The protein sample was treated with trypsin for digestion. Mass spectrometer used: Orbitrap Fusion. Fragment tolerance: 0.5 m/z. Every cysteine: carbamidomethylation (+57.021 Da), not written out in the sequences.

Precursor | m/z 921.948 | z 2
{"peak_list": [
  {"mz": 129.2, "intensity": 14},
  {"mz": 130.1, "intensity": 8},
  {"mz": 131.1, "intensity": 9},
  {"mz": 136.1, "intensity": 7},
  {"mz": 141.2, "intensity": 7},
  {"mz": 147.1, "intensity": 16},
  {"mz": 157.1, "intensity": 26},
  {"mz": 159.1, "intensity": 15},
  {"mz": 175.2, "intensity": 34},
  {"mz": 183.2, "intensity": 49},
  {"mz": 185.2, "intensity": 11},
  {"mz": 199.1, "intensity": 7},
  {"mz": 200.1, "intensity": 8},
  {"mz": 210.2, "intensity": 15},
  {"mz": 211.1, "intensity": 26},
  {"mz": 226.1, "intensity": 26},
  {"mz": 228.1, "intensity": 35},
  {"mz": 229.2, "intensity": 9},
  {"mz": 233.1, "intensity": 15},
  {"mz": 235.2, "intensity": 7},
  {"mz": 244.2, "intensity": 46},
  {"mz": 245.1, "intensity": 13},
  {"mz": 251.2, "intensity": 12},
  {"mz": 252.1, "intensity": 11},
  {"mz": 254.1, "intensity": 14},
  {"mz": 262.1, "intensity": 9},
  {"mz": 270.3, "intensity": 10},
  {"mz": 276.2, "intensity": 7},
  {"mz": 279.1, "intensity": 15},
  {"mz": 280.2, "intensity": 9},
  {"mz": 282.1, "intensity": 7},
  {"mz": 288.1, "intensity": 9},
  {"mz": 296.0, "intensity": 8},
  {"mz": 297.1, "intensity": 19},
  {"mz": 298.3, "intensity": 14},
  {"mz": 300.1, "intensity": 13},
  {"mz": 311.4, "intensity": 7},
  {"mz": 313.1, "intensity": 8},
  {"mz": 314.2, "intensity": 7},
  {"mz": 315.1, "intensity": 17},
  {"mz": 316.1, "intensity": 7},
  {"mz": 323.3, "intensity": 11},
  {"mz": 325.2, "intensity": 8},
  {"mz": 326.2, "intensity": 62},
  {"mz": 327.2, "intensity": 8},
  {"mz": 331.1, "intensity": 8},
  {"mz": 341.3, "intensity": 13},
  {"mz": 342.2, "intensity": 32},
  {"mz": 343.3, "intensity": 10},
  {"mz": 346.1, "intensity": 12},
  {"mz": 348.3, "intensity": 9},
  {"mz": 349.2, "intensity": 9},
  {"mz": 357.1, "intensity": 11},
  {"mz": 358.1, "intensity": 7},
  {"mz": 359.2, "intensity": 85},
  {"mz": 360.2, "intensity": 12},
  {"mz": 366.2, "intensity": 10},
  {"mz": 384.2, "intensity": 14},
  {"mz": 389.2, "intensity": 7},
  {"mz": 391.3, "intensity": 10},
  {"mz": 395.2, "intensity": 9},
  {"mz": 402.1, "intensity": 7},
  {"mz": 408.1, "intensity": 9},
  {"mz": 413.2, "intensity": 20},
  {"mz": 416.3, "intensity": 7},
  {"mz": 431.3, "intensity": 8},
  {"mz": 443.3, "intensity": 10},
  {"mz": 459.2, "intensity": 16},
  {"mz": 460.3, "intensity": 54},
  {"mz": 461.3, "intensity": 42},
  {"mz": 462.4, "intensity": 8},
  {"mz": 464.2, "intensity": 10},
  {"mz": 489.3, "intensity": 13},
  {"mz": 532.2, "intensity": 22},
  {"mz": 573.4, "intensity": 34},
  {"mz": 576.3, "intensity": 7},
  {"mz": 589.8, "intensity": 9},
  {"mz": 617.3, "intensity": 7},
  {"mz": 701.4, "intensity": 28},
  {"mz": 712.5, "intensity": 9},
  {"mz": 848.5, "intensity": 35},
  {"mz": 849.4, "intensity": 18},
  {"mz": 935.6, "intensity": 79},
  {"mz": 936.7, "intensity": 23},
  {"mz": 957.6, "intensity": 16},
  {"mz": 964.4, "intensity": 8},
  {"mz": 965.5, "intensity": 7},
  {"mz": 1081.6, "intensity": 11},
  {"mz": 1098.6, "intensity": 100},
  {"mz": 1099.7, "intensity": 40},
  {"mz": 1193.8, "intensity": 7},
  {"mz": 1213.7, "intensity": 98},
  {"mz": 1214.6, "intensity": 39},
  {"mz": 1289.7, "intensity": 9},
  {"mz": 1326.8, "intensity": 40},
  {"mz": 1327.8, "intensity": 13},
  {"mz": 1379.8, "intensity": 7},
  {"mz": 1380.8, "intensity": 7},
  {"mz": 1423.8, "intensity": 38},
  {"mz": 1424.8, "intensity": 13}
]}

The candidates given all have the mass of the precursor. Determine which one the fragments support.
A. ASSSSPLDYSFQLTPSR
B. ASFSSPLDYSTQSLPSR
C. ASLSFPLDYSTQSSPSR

The answer is ASSSSPLDYSFQLTPSR, option A.

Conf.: confident
Ions assigned: 175.2 [y1], 359.2 [y3], 460.3 [y4], 573.4 [y5], 701.4 [y6], 848.5 [y7], 935.6 [y8], 1098.6 [y9], 1213.7 [y10], 1326.8 [y11], 1423.8 [y12], 712.5 [y12++], 159.1 [b2], 157.1 [y1-H2O], 244.2 [y2-H2O], 341.3 [y3-H2O], 342.2 [y3-NH3], 443.3 [y4-NH3], 1081.6 [y9-NH3], 141.2 [b2-H2O], 228.1 [b3-H2O], 315.1 [b4-H2O], 402.1 [b5-H2O], 131.1 [a2], 489.3 [a6], 136.1 [Y immonium], 360.2 [y3 M+1], 849.4 [y7 M+1], 936.7 [y8 M+1], 1099.7 [y9 M+1], 1214.6 [y10 M+1], 1327.8 [y11 M+1], 1424.8 [y12 M+1]